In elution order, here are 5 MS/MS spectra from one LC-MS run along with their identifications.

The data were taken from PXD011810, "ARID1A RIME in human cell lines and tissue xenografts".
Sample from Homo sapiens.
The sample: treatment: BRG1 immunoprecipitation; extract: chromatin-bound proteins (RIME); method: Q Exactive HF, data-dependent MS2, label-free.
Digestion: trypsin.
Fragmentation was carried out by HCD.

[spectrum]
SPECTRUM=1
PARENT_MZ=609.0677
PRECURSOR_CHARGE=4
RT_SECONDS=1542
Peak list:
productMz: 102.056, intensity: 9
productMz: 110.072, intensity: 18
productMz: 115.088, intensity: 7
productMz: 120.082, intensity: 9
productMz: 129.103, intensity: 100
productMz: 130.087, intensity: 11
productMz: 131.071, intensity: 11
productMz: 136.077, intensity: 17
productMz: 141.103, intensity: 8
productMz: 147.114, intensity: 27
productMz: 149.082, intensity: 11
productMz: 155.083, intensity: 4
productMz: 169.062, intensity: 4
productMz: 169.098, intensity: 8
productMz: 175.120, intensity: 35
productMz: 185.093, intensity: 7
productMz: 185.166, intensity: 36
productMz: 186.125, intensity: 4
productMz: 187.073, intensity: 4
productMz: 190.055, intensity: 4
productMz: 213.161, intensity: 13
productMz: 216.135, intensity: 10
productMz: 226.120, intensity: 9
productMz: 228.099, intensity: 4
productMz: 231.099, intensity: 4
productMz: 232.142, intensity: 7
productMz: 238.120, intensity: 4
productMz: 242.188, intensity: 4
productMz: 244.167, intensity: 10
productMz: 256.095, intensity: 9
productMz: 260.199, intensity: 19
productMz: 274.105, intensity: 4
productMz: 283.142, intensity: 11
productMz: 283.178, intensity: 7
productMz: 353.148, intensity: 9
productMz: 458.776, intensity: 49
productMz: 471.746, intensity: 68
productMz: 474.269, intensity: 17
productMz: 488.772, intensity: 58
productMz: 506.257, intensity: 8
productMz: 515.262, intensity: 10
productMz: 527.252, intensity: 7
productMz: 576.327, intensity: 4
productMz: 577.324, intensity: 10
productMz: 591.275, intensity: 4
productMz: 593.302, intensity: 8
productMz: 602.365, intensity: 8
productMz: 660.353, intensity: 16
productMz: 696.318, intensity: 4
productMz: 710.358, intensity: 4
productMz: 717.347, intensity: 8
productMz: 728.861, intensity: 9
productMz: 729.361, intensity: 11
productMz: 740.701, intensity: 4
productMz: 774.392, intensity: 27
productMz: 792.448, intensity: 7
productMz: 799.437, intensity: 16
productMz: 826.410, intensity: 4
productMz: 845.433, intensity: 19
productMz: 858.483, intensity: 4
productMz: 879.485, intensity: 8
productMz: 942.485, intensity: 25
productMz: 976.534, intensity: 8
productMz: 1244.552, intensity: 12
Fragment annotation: y1 +K at 147.114, y2 +I at 260.199, y5 +STE at 577.324, y7 +SK at 792.448, y8 +S at 879.485, y9 +P at 976.534, y9++ at 488.772, y20+++ at 740.701, b2 +VL at 213.161, b13++ at 728.861, y1-H2O at 129.103, y1-NH3 at 130.087, y2-H2O at 242.188, a2 at 185.166, int(ESG-H2O) at 256.095, int(ESG) at 274.105, immonium E at 102.056, immonium H at 110.072, immonium F at 120.082, b13++ isotope at 729.361
Putative IDs:
#1 VLSKEFHLNESGDPSSKSTEIK picked at isotope +1 | 90%
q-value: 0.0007

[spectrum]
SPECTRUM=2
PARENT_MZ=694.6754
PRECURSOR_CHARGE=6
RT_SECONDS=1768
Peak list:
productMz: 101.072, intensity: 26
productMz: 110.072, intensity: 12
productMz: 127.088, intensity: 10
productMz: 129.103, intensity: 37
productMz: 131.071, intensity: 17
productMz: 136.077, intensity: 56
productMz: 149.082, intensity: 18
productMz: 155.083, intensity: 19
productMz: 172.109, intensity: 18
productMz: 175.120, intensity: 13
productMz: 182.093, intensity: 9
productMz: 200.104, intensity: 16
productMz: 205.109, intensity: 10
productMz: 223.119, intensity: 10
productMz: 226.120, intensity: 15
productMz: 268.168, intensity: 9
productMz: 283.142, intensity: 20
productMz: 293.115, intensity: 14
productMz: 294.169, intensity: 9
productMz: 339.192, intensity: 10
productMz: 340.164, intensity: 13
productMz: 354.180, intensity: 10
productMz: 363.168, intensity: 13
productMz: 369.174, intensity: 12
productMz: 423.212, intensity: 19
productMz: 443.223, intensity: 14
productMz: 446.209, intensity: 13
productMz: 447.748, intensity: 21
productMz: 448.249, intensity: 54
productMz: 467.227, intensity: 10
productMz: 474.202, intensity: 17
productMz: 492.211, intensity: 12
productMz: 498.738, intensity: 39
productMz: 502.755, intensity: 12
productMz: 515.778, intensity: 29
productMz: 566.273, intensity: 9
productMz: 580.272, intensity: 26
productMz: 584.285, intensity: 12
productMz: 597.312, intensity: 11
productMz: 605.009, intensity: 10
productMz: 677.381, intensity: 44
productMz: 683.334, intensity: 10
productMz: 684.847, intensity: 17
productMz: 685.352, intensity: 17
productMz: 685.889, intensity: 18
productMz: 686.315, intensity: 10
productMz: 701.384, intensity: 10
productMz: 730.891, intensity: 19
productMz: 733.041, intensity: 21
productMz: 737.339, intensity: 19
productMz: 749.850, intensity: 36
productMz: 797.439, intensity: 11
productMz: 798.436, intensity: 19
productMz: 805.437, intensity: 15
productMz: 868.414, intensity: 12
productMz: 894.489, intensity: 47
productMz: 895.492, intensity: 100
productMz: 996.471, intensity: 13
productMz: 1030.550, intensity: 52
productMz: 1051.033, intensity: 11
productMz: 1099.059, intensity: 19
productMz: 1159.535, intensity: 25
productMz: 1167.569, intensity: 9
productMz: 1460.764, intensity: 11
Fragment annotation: y1 +R at 175.120, y5 at 677.381, y5++ at 339.192, y6 +Q at 805.437, y8 +PQ at 1030.550, y8++ at 515.778, y9++ +Y at 597.312, y12 +PGL at 1460.764, y12++ at 730.891, y19++ at 1099.059, y19+++ at 733.041, b2 +RH at 294.169, b3 +E at 423.212, b5 +PY at 683.334, b7 +GQ at 868.414, b8 +Q at 996.471, b8++ at 498.738, b9 +Y at 1159.535, b9++ at 580.272, b13++ at 749.850, int(PGL) at 268.168, int(PGQ) at 283.142, int(QPN) at 340.164, int(PQQ) at 354.180, int(PYGQ) at 446.209, int(PPSGQ) at 467.227, immonium Q at 101.072, immonium H at 110.072, immonium Y at 136.077
Putative IDs:
#1 RHEPYGQQYPGQGPPSGQPPYGGHQPGLYPQQPNYKR picked at isotope +2 | 85%
#2 other | 15%
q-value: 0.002

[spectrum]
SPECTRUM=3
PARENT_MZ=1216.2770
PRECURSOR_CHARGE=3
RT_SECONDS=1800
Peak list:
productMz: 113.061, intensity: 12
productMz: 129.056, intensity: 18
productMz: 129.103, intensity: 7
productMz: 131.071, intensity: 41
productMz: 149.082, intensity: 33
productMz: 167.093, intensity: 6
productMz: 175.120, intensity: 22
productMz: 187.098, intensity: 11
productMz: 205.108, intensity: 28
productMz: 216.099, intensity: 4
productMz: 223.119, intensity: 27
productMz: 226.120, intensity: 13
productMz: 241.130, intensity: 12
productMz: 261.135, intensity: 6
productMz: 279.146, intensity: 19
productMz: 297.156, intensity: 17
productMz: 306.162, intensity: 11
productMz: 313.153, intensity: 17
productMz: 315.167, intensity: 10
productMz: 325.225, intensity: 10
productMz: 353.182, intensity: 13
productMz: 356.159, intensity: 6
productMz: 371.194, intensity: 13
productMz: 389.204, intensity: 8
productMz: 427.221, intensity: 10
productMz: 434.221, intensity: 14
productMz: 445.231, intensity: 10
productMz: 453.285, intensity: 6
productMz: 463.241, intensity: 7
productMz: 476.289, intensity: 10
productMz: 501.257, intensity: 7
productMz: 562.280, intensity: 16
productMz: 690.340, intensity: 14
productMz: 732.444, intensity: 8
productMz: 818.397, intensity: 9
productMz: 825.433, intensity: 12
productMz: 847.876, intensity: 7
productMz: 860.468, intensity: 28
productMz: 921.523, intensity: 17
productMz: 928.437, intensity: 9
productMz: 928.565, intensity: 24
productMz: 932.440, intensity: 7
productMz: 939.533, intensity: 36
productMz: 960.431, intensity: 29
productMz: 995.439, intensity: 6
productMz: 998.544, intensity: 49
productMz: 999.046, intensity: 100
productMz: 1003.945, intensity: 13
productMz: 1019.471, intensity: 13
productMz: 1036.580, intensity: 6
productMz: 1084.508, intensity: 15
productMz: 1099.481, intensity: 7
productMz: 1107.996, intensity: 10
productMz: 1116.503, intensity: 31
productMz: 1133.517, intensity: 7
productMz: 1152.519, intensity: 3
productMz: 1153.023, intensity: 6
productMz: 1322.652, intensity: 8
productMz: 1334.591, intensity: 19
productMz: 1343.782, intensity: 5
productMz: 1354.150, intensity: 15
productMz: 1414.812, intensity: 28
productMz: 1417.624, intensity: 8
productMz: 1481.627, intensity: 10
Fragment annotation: y1 +R at 175.120, y2 +M at 306.162, y3 +Q at 434.221, y4 +Q at 562.280, y5 +Q at 690.340, y6 +Q at 818.397, y7 +N at 932.440, y8 +S at 1019.471, y9 +N at 1133.517, y12 +GGS at 1334.591, y13 +M[Oxidation] at 1481.627, y16++ +GGV at 847.876, y18++ +PQ at 960.431, y19++ +S at 1003.945, y21++ +PQ at 1116.503, y26++ at 1354.150, b9 at 939.533, b10 +P at 1036.580, b13 +PPL at 1343.782, b14 +A at 1414.812, y13-CH4SO at 1417.624, y18-CH4SO++ at 928.437, y19-NH3++ at 995.439, y21-CH4SO++ at 1084.508, y21-NH3++ at 1107.996, b9-H2O at 921.523, int(APQ) at 297.156, int(PQS) at 313.153, int(PVK) at 325.225, int(PVKQ) at 453.285, int(PPPLA) at 476.289
Putative IDs:
#1 ISQSAPVKQPPPLAPQSPQGGVM[Oxidation]GGSNSNQQQQMR picked at isotope +1 | 99%
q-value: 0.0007

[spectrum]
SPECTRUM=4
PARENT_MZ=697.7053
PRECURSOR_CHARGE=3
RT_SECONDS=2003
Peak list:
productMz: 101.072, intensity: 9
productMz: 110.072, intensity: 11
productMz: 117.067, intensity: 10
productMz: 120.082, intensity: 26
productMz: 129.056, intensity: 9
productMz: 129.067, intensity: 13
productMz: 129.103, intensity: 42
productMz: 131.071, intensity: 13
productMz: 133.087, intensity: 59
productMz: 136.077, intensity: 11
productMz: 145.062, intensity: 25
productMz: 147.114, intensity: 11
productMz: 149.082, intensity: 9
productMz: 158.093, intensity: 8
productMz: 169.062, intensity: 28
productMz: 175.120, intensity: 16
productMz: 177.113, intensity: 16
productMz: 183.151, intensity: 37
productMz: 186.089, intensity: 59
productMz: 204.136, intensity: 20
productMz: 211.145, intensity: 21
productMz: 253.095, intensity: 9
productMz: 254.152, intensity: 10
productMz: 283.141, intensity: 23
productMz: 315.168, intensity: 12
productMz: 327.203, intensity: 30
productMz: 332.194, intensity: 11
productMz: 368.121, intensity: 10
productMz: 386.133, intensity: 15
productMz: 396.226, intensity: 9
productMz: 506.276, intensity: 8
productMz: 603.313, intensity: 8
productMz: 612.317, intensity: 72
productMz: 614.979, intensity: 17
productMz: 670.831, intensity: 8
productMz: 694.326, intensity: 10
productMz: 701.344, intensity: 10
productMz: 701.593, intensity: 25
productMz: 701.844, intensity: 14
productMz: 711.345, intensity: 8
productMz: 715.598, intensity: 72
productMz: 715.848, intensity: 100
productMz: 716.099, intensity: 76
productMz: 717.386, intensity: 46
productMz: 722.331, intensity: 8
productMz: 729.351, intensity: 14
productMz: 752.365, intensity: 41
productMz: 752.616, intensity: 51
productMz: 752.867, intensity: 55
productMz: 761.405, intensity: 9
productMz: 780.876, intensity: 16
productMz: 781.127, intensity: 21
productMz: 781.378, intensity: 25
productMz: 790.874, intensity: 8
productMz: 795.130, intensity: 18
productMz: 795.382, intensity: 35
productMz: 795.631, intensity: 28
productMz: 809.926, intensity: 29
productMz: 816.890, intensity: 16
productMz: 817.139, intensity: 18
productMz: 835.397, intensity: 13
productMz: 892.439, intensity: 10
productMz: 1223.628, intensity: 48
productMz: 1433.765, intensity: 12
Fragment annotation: y1 +K at 147.114, y2 +G at 204.136, y3 +Q at 332.194, y7 at 761.405, y9++ +HL at 506.276, y11 +PD at 1223.628, y11++ at 612.317, y13 +PL at 1433.765, y13++ at 717.386, y15++ +GQ at 809.926, y1-H2O at 129.103, y3-NH3 at 315.168, y11-H2O++ at 603.313, immonium Q at 101.072, immonium H at 110.072
Putative IDs:
#1 MLARGQPLPDHLQMAVQGK picked at isotope +1 | 85%
#2 MLARGQ[Deamidated]PLPDHLQMAVQGK | 5%
A deamidated peptide is hard to tell from a heavier isotope of the unmodified one.
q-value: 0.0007

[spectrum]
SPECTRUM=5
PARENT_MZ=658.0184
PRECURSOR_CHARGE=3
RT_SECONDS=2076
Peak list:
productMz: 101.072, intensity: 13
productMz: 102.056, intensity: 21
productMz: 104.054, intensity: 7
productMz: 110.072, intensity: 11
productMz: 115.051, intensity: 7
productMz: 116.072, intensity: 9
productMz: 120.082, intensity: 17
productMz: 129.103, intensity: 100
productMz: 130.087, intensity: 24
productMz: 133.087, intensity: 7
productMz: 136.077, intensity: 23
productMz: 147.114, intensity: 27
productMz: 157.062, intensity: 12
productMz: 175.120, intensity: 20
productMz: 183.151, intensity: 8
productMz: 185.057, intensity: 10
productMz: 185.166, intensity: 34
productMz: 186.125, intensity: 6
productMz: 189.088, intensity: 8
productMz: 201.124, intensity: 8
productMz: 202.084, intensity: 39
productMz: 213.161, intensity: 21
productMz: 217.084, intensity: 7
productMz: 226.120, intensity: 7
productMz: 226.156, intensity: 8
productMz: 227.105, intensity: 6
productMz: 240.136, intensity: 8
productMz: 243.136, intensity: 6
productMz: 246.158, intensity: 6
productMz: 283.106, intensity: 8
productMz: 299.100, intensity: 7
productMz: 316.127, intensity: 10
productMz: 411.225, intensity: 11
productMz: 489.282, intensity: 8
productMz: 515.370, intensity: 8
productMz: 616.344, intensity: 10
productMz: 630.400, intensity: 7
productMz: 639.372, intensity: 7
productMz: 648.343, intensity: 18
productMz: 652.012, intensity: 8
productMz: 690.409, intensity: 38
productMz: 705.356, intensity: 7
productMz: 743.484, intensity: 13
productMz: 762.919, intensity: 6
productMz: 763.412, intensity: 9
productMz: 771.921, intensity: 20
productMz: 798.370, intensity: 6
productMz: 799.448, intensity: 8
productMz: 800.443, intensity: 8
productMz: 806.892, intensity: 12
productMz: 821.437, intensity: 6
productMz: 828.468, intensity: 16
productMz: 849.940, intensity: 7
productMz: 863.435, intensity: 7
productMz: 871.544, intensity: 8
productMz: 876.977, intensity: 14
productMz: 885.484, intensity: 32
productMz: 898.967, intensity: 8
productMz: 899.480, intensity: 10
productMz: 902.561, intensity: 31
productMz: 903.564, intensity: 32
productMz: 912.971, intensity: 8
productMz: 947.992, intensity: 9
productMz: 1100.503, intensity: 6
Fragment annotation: y1 +K at 147.114, y4 +RIV at 515.370, y5 +D at 630.400, y6 +L at 743.484, y7 +Q at 871.544, y12++ at 771.921, y13++ +L at 828.468, y14++ +N at 885.484, b2 +SN at 202.084, b3 +N at 316.127, b9 at 1100.503, b13++ at 806.892, b14++ +I at 863.435, b15++ +V at 912.971, y1-H2O at 129.103, y1-NH3 at 130.087, y12-H2O++ at 762.919, y12-NH3++ at 763.412, y14-NH3++ at 876.977, b2-NH3 at 185.057, b3-NH3 at 299.100, precursor-NH3+++ at 652.012, immonium Q at 101.072, immonium E at 102.056
Putative IDs:
#1 SNNLEREQEQLDRIVK picked at isotope +1 | 99%
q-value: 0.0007